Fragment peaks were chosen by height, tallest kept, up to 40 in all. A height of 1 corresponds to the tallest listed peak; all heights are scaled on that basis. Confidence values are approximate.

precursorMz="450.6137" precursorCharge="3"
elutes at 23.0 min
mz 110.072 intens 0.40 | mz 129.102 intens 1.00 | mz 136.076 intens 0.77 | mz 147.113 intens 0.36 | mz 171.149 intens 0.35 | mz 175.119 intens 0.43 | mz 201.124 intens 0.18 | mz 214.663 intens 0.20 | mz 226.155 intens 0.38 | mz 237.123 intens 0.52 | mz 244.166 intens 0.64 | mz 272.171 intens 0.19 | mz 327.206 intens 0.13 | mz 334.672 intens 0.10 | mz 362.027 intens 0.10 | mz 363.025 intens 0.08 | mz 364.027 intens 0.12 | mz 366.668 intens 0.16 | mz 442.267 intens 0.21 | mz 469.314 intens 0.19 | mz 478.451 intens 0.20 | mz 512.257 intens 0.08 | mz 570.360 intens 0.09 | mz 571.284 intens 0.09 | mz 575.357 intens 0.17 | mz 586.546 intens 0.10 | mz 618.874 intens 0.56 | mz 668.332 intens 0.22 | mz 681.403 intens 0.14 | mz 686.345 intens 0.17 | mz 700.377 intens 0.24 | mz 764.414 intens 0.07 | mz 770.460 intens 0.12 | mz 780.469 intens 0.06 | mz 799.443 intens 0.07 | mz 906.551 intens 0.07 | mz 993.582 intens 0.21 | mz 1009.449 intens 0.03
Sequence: LSQRPVVTPKPK
Confidence: 0.99
Modifications: none
Error: +0.1 ppm
Bonds covered: 7 of 11
From protein: Methylcytosine dioxygenase TET1 (Tet1, Q3URK3)
Protein positions: 114-125
Organism: Mus musculus
Precursor neutral mass: 1348.819 Da
Stretches of unproven order: Q3-V6, P9-K10
Identified fragments: y1-18 at 129.102, y1 at 147.113, b2 at 201.124, y2-18 at 226.155, y2 at 244.166, y4 at 469.314, y5 at 570.360, y10(2+) at 575.357, y11(2+) at 618.874, b6 at 681.403, b7 at 780.469

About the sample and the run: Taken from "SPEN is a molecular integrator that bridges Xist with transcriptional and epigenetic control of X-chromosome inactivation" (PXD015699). Sampled organism(s): Mus musculus. Experimental condition: material: nuclear extract; extract: GFP-trap immunoprecipitate. enzyme=trypsin. Fragmentation: HCD; instrument: Q Exactive HF-X.